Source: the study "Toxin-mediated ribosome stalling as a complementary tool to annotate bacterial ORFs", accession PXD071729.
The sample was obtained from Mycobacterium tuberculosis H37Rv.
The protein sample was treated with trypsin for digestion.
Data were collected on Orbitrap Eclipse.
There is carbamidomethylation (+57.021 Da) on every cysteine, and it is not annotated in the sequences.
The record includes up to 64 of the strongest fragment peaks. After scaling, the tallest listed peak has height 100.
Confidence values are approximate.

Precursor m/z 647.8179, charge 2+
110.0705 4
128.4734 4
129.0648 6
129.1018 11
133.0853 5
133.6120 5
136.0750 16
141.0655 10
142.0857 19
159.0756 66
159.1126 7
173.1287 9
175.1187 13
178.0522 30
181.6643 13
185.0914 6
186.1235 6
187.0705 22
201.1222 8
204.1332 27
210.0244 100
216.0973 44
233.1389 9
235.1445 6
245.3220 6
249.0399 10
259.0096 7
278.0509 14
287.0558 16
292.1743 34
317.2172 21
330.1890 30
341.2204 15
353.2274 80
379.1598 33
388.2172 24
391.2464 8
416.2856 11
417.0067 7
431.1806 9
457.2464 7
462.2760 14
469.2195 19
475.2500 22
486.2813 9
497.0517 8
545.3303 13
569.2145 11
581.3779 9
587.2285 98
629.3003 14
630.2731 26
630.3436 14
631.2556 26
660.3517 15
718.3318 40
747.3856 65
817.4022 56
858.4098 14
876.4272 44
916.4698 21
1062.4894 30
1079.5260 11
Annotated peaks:
| m/z | ion |
|---|---|
| 388.2172 | y4+ |
| 475.2500 | y5+ +S |
| 718.3318 | y8+ +AGD |
| 817.4022 | y9+ +V |
| 916.4698 | y10+ +V |
| 1079.5260 | y11+ +Y |
| 216.0973 | b2+ +TN |
| 379.1598 | b3+ +Y |
| 129.1018 | y1-H2O+ |
| 630.2731 | y7-NH3+ |
| 136.0750 | Y immonium |
Candidate: TNYVVAGDSPGSK
Match probability: 0.98
Mods: none
Monoisotopic mass: 1293.6201 Da
Explained intensity: 22%
Backbone bonds with an ion: 6 of 12
Species: Mycobacterium tuberculosis
Measured neutral mass: 1293.621 Da
Order not fixed by the main ion series: T1-N2, A6-D8, P10-K13